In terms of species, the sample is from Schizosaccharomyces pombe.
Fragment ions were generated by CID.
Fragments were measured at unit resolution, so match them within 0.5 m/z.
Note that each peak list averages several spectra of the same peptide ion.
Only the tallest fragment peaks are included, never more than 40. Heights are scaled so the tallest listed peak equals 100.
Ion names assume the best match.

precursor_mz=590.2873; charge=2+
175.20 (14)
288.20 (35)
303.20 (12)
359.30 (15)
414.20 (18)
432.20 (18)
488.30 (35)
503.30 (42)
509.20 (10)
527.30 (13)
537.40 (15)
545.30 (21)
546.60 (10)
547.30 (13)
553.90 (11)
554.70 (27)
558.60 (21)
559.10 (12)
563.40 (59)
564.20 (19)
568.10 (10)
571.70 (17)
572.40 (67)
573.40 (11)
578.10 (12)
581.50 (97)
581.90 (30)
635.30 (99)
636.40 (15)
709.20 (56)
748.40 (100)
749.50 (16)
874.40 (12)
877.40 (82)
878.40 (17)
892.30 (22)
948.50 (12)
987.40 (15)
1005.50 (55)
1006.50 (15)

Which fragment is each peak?
y1 or b2	175.20
y2	288.20
b4	303.20
y3	359.30
b5-H2O	414.20
b5	432.20
y4	488.30
y9++	503.30
b6-H2O	527.30
b6	545.30
p-H2O++	581.50
y5	635.30
y5 isotope	636.40
y6	748.40
y6 isotope	749.50
b9-H2O	874.40
y7	877.40
y7 isotope	878.40
b9	892.30
y8	948.50
b10-H2O	987.40
y9	1005.50
y9 isotope	1006.50

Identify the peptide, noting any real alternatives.
1. SSGAEIM(+15.99)EAIR	99%

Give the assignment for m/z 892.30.
m/z 892.30 = b9; the first 9 residues (SSGAEIMEA), charge 1+.

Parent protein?
ATP synthase subunit alpha, mitochondrial (atp1, P24487), residues 502 to 512.